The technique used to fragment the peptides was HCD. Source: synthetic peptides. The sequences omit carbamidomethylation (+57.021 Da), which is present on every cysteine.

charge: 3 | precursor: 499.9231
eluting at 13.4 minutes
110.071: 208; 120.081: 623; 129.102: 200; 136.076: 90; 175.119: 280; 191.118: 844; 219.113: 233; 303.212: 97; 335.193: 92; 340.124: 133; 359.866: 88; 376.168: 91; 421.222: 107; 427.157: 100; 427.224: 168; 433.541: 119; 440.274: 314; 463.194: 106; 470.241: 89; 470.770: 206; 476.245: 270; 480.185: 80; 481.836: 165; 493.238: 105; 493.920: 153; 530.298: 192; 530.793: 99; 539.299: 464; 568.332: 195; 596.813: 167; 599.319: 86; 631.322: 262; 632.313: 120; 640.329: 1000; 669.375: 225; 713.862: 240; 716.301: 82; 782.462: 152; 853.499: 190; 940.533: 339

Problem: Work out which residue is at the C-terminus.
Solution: Arginine [R].

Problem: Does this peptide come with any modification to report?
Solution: No reportable modification.

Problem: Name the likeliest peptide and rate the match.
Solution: AFSDHSALTQHKR
Certainty: confident, 99%

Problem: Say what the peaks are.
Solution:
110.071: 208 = imm H; 120.081: 623 = imm F; 129.102: 200 = unassigned; 136.076: 90 = unassigned; 175.119: 280 = y1; 191.118: 844 = a2; 219.113: 233 = b2; 303.212: 97 = y2; 335.193: 92 = y5^2; 340.124: 133 = int. SDH; 359.866: 88 = unassigned; 376.168: 91 = unassigned; 421.222: 107 = unassigned; 427.157: 100 = int. SDHS; 427.224: 168 = y11^3; 433.541: 119 = unassigned; 440.274: 314 = y3; 463.194: 106 = unassigned; 470.241: 89 = unassigned; 470.770: 206 = y8^2; 476.245: 270 = y12^3; 480.185: 80 = unassigned; 481.836: 165 = unassigned; 493.238: 105 = unassigned; 493.920: 153 = precursor-H2O^3; 530.298: 192 = y9-H2O^2; 530.793: 99 = unassigned; 539.299: 464 = y9^2; 568.332: 195 = y4; 596.813: 167 = y10^2; 599.319: 86 = unassigned; 631.322: 262 = y11-H2O^2; 632.313: 120 = unassigned; 640.329: 1000 = y11^2; 669.375: 225 = y5; 713.862: 240 = y12^2; 716.301: 82 = b7; 782.462: 152 = y6; 853.499: 190 = y7; 940.533: 339 = y8